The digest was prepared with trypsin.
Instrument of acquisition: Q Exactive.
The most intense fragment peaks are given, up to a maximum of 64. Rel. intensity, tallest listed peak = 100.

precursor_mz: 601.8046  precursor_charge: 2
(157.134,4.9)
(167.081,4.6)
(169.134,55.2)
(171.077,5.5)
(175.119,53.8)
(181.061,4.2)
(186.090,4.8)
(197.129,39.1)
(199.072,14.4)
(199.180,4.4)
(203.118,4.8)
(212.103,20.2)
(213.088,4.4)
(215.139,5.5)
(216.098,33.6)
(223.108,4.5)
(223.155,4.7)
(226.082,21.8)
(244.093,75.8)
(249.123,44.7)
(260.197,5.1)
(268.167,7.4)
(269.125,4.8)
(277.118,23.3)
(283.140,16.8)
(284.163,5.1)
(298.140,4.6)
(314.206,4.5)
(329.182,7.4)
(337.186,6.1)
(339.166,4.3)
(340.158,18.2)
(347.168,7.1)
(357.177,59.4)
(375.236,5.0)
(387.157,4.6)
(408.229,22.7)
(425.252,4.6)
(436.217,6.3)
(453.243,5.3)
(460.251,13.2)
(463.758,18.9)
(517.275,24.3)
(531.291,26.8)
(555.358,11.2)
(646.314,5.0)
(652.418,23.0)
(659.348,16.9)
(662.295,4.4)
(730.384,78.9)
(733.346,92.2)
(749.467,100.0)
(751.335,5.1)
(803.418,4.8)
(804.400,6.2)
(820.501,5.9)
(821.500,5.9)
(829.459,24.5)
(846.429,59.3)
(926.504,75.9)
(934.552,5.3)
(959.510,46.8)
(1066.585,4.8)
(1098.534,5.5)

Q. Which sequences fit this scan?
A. NELISELNDR (0.99)

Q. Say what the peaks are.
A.
175.119,y1
216.098,a2
226.082,b2-H2O
244.093,b2
314.206,internal LIS
329.182,a3
339.166,b3-H2O
357.177,b3
517.275,y4
646.314,y5
733.346,y6
846.429,y7
959.510,y8

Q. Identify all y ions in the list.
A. y1, y4, y5, y6, y7 and y8.

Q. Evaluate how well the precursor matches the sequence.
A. We calculate m/z 601.8042, so the error is +0.6 ppm.

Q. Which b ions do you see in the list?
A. b2 and b3.